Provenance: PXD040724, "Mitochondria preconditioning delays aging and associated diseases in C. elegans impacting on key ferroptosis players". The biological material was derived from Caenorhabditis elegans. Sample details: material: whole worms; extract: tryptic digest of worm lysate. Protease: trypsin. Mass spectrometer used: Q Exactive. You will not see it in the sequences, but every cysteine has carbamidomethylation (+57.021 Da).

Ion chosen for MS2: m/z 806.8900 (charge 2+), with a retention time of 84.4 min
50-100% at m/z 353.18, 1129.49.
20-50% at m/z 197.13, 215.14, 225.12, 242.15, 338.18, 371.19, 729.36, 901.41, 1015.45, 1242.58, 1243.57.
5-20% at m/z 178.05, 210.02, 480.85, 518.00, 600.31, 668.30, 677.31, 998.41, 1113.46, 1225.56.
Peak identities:
* 338.18 = y2
* 600.31 = y4
* 729.36 = y5
* 901.41 = y7
* 1015.45 = y8
* 1129.49 = y9
* 1242.58 = y10
* 371.19 = b3
* 998.41 = y8-NH3
* 1225.56 = y10-NH3
* 677.31 = y11-NH3^2
* 225.12 = b2-H2O
* 353.18 = b3-H2O
* 215.14 = a2
* 242.15 = LQ internal
* 1243.57 = y10 13C
Putative peptide: ELQLNNGDEYVYR (fairly confident, 90%)
Molecular formula: C70H105N19O25
Theoretical neutral mass: 1611.7529 Da
Precursor error: +7.8 ppm
Matched intensity: 86%
Cleavages seen: 7 of 12
Protein: Insulin-degrading enzyme (CELE_F44E7.4, O16249)
Residues: 810-822
Species: Caenorhabditis elegans
Observed mass: 1611.765 Da